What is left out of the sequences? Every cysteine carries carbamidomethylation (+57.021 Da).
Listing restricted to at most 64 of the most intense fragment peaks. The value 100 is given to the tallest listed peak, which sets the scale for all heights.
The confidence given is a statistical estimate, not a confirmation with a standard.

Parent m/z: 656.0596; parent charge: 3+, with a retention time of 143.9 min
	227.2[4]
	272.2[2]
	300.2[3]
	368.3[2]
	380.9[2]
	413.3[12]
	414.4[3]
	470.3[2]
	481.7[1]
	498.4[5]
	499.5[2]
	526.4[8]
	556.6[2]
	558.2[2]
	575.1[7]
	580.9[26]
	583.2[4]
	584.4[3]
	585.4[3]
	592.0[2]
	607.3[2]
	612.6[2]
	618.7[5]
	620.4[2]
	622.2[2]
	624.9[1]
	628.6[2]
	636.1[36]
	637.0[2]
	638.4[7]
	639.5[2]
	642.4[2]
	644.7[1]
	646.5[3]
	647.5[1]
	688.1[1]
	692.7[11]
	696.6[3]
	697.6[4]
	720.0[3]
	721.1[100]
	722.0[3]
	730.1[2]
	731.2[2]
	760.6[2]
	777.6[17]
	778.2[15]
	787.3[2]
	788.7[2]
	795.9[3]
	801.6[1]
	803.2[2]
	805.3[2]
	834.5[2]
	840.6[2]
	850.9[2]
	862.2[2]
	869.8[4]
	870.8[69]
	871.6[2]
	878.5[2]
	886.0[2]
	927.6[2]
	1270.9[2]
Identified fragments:
- y6, 646.5
- y12, 1270.9
- y12++, 636.1
- y13++, 692.7
- y14++, 721.1
- y15++, 777.6
- y16++, 870.8
- y16+++, 580.9
- y17+++, 618.7
- b2, 227.2
- b3, 413.3
- b4, 526.4
- b5, 583.2
- b6, 696.6
- a4, 498.4
- b3 13C, 414.4
- y6 13C, 647.5
Peptide candidates:
- LLWLGIPDDAIIGALHIK(+8) | probable
Modified residues: a heavy SILAC label on K18; Molecular formula: C88[13C]6H152N20[15N]2O23; Theoretical neutral mass: 1965.1543 Da; Precursor mass error: +1.4 ppm; Intensity explained: 72%; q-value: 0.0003; Source protein: Glyoxalase (NWMN_1105, A0A0H3K8B1); Residues: 157-174; Observed mass: 1965.157 Da

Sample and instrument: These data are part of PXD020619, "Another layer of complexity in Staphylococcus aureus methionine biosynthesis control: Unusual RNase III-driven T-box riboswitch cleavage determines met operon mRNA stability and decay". The sample analysed here came from Staphylococcus aureus subsp. aureus str. Newman. Digest: trypsin. The data were collected using CID fragmentation. Expect fragment mass errors of up to 0.5 m/z.